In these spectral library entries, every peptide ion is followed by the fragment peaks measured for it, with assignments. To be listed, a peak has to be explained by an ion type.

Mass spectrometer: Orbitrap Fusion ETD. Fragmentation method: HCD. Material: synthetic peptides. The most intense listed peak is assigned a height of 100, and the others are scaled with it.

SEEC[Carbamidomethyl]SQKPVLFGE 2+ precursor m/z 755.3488
102.054	12	immonium E
120.081	100	immonium F
133.042	15	immonium C(cam)
148.059	39	y_1
187.070	18	y_2-18
189.085	56	a_2
205.080	83	y_2
217.081	77	b_2
310.208	38	PVL internal
346.121	36	b_3
352.147	53	y_3
438.302	15	KPVL internal
506.153	12	b_4
661.342	37	y_6
721.225	13	b_6
746.343	12	p-18^2
789.443	18	y_7
1004.527	20	y_9
1045.440	42	b_9
1158.532	52	b_10
1164.560	20	y_10
Confidence in the match: almost certain

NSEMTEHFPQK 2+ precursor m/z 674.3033
102.055	13	immonium E
110.071	15	immonium H
129.102	14	y_1-18
130.086	7	y_1-17
147.112	32	y_1
174.087	17	a_2
202.082	55	b_2
217.082	11	SE internal
226.118	12	PQ internal
257.161	9	y_2-18
313.115	18	b_3-18
331.125	31	b_3
372.225	100	y_3
519.294	30	y_4
573.768	17	y_9^2
617.282	45	y_10^2
656.342	46	y_5
665.294	32	p-18^2
665.792	61	p-17^2
785.399	36	y_6
829.314	14	b_7
886.445	42	y_7
976.370	18	b_8
1017.472	57	y_8
1146.539	32	y_9
Confidence in the match: almost certain

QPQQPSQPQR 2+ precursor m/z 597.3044
101.071	1	a_1
175.118	1	y_1
208.108	10	b_2-18
209.092	4	b_2-17
216.099	1	SQ internal
226.118	2	b_2
257.125	6	QQ internal
337.149	19	b_3-17
354.176	14	b_3
356.691	4	y_6^2
383.204	1	y_3-17
400.229	20	y_3
411.718	2	y_7-18^2
465.210	6	b_4-17
475.740	2	y_8-18^2
476.234	2	y_8-17^2
528.286	2	y_4
533.276	2	y_9^2
588.299	100	p-18^2
615.322	4	y_5
695.349	2	y_6-17
712.372	61	y_6
823.405	3	y_7-17
840.433	8	y_7
951.461	4	y_8-17
968.489	12	y_8
Confidence in the match: almost certain